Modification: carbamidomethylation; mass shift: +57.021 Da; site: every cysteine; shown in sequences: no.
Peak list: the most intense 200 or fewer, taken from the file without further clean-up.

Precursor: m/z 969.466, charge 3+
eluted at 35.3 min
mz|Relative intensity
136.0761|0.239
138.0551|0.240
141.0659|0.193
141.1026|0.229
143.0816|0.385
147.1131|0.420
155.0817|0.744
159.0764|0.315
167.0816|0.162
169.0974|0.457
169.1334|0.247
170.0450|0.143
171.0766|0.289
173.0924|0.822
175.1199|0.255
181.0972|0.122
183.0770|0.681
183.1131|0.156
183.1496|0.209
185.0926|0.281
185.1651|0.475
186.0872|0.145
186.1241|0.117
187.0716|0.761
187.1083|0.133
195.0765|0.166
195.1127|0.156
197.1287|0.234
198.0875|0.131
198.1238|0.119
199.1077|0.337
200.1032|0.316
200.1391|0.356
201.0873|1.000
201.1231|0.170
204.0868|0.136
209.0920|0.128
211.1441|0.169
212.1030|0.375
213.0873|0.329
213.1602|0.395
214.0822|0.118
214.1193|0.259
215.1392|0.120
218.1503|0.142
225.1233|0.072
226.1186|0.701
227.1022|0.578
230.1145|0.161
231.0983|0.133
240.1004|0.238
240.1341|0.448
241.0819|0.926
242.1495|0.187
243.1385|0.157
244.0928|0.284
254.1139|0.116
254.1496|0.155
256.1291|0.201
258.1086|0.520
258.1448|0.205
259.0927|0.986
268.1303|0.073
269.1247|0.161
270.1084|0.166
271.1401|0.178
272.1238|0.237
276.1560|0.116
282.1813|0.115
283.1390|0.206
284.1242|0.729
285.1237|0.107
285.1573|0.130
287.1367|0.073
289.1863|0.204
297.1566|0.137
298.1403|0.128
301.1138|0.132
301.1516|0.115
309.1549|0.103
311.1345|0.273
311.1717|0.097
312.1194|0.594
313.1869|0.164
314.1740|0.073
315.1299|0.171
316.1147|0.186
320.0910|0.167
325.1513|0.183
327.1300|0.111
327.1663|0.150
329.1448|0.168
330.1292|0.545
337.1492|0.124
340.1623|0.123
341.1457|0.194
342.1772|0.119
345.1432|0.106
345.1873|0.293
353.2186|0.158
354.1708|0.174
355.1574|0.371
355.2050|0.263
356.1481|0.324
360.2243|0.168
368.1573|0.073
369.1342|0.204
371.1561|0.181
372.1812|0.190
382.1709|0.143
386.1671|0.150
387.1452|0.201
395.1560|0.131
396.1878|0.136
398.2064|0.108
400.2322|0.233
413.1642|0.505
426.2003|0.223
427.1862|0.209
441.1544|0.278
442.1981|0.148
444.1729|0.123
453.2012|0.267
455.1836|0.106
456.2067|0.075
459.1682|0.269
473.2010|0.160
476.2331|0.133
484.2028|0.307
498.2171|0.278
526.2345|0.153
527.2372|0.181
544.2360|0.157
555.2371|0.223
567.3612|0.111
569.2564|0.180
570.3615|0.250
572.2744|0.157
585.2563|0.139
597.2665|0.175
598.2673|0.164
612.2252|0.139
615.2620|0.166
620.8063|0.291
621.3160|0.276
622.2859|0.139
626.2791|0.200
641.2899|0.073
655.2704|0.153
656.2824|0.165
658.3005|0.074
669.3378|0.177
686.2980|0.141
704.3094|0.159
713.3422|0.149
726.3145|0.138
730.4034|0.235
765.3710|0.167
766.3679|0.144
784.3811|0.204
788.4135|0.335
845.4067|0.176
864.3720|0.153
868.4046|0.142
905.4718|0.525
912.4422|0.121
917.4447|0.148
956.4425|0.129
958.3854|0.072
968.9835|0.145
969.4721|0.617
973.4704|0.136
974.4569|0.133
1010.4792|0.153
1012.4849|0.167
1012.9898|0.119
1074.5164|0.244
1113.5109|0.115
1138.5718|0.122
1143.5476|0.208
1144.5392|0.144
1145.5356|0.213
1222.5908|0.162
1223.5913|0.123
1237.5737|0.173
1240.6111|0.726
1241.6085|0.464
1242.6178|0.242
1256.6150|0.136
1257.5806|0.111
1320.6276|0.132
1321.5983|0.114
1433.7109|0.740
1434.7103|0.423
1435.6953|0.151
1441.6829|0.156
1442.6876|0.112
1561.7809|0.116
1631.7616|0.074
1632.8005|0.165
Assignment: EAEEIANGM[Oxidation]IEAAKPVYTQDCPLAAAK (confidence 90%)
Mods: oxidation on M9 | Formula: C124H200N32O44S2 | Explained intensity: 22% | Backbone bonds with an ion: 14 of 26 | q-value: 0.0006 | Stretches of unproven order: E1-A2, I5-A13, P15-V16, D20-C21, P22-L23
Fragment ions: 136.0761 immonium Y, 147.1131 y1, 173.0924 a2, 183.0770 b2-H2O, 200.1391 y2-H2O, 201.0873 b2, 201.1231 y2-NH3, 214.1193 int(AAA), 218.1503 y2, 254.1139 int(EAA-H2O), 272.1238 int(EAA), 282.1813 int(PLA), 289.1863 y3, 312.1194 b3-H2O, 327.1300 int(TQD-H2O), 330.1292 b3, 345.1432 int(TQD), 353.2186 int(PLAA), 360.2243 y4, 441.1544 b4-H2O, 459.1682 b4, 570.3615 y6, 845.4067 y8, 956.4425 y9-NH3, 969.4721 parent+++, 973.4704 y9, 1010.4792 b10-CH4SO, 1074.5164 y10, 1237.5737 y11, 1433.7109 y13, 1434.7103 y13 isotope, 1561.7809 y14

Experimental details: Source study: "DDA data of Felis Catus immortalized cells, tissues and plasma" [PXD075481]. Taxonomy: Felis catus. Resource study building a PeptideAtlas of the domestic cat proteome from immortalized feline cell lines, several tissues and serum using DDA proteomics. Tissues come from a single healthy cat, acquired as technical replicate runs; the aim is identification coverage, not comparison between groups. Conditions of this sample: material: brain tissue; health: healthy. Proteolytic enzyme: trypsin. How were the spectra acquired? On Q Exactive HF, using HCD.